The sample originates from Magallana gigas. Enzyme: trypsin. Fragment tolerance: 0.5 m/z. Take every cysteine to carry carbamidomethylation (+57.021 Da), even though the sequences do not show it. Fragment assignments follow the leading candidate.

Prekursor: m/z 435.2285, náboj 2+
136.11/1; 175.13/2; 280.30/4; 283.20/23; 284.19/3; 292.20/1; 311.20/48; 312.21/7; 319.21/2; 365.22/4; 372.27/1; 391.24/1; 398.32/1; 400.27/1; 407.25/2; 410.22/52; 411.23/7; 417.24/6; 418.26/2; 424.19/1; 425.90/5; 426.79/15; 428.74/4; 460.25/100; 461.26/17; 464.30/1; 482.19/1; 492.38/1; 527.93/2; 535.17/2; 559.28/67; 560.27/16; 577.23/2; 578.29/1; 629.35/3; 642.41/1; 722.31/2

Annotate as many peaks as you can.
175.13 y1, 460.25 y4, 559.28 y5, 280.30 y5^2, 311.20 b2, 410.22 b3, 283.20 a2, 411.23 b3+i, 461.26 y4+i, 560.27 y5+i

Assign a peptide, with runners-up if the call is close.
FYVPTSR
Posterior probability: 0.95

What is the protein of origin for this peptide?
ABC-type glutathione-S-conjugate transporter (A0A8W8KS48), residues 1167 to 1173; the same sequence is also encoded elsewhere (other genes: 1).